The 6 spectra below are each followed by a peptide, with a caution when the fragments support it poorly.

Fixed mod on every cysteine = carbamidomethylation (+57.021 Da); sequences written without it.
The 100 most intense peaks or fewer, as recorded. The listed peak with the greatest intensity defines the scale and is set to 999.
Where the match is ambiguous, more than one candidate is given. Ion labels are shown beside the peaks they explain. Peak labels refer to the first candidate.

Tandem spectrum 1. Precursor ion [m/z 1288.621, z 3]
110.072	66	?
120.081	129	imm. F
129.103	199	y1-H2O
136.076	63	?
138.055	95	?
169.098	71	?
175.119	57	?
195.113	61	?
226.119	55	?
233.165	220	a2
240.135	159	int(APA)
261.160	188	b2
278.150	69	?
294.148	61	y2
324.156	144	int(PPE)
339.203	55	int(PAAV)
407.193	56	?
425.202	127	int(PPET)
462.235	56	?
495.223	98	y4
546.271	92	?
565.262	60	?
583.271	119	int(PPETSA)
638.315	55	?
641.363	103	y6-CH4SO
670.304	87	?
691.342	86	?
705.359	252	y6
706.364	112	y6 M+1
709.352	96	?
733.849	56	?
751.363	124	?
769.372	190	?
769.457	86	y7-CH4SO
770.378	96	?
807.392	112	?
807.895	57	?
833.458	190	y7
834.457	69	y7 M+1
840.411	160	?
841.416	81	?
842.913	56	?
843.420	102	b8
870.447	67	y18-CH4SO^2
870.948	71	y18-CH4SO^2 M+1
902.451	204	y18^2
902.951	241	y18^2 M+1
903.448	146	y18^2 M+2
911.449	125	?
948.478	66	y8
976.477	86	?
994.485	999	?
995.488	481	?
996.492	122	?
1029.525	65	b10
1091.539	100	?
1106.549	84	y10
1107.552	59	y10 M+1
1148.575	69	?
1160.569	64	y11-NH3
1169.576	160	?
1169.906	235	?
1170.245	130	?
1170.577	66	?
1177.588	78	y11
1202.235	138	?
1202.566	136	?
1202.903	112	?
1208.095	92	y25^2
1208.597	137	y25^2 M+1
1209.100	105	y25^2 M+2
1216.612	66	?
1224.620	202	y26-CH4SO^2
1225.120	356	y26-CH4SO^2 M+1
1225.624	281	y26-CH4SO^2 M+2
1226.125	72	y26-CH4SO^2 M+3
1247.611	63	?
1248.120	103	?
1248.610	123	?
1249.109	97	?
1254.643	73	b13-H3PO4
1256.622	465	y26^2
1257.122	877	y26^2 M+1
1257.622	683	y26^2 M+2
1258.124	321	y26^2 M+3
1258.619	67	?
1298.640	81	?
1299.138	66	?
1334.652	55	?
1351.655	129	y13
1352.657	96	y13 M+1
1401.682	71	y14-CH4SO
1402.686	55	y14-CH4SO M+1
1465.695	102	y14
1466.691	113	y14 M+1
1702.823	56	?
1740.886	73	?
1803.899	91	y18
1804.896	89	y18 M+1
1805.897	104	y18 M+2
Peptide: IFPPETSASVAAT(ph)PPPSTASAPAAVNSSASADKPLSNM(ox)K (confidence 98%)
Bond coverage: 15 of 38

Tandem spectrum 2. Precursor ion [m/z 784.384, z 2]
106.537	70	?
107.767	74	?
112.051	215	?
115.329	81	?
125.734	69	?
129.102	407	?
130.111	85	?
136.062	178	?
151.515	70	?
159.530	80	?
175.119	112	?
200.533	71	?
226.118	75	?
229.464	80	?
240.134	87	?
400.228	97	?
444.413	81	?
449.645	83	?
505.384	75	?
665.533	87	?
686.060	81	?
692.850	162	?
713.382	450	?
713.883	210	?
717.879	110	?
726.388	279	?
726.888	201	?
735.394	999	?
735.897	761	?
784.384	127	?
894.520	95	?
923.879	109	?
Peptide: none found

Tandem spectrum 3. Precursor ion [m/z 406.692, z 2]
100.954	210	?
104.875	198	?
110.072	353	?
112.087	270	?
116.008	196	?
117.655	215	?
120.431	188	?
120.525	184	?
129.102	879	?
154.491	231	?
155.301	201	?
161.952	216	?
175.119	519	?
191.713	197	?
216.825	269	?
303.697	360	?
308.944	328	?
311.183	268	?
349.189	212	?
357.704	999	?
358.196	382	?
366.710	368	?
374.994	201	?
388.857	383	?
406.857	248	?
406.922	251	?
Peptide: none found

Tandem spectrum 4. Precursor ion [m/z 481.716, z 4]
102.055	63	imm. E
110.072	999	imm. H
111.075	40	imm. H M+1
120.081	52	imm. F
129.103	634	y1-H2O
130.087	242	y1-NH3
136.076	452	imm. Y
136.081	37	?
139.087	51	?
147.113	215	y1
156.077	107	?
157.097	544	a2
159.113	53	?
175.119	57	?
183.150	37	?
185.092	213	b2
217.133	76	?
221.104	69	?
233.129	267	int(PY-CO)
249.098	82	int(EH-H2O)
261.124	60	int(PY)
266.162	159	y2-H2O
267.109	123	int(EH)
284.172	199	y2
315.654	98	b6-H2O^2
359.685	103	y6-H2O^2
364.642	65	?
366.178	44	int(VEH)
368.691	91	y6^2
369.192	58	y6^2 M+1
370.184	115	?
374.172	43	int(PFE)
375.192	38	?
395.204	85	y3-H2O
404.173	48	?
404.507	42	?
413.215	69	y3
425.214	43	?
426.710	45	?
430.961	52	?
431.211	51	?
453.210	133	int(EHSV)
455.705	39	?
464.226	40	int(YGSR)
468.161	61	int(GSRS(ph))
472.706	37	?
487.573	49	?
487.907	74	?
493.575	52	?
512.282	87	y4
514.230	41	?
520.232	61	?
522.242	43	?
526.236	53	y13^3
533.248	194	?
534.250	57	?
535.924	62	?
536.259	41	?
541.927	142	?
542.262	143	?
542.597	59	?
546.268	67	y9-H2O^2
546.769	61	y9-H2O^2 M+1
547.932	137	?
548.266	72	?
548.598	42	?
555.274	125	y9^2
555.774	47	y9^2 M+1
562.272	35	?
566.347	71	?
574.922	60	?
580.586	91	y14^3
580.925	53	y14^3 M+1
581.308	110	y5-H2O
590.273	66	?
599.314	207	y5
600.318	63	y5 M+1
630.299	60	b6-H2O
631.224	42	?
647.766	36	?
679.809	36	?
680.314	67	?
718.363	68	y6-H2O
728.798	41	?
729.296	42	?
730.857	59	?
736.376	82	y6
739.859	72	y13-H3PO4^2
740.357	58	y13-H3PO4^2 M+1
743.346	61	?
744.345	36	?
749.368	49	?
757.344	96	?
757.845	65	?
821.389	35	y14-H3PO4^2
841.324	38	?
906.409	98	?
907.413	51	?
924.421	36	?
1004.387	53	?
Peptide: SPYGSRS(ph)PFEHSVEHK (confidence 55%) or SPYGS(ph)RSPFEHSVEHK (confidence 40%)
The fragments leave the site open.

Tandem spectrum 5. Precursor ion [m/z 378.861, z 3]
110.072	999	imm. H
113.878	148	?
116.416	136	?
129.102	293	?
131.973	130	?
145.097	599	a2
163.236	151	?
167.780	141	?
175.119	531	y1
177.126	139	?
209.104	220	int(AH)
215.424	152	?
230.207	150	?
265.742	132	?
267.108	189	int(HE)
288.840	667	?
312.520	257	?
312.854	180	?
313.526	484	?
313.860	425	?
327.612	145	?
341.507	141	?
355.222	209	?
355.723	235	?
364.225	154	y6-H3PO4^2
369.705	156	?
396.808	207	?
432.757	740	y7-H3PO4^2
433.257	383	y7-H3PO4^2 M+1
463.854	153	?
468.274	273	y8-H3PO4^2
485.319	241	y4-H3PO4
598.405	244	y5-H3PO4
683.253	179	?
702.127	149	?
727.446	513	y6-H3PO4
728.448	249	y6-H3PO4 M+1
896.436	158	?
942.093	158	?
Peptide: TAHEIS(ph)LKR (confidence 99%)
Bond coverage: 1 of 8

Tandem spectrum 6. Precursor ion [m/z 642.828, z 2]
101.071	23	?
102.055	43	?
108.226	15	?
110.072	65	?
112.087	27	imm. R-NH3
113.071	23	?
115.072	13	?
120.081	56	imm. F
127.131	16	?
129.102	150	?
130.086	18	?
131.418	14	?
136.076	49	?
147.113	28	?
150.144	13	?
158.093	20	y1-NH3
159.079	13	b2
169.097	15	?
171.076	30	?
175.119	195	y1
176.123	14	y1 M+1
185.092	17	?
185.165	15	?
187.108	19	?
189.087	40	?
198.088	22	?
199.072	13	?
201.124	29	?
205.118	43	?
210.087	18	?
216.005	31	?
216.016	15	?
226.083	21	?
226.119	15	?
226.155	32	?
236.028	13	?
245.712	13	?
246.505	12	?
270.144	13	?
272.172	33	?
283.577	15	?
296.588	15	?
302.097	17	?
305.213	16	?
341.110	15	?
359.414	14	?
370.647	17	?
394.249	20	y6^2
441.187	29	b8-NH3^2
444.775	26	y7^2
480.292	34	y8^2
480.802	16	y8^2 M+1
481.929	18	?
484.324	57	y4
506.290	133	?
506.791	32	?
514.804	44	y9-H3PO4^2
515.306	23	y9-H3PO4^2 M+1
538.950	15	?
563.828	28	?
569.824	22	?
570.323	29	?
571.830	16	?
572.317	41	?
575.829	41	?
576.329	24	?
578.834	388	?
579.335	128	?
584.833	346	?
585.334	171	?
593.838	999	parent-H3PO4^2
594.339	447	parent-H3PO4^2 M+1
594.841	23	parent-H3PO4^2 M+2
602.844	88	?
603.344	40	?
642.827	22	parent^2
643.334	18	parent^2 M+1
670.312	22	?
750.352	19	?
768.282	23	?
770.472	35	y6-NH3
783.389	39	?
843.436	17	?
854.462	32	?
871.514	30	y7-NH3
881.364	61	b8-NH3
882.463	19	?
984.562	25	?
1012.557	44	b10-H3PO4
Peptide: ASS(ph)ATFRPVIR (confidence 98%)
Bond coverage: 6 of 10

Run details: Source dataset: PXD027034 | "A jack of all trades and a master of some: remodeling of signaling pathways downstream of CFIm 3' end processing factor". Sample: Homo sapiens. The mass spectrometer was Q Exactive HF.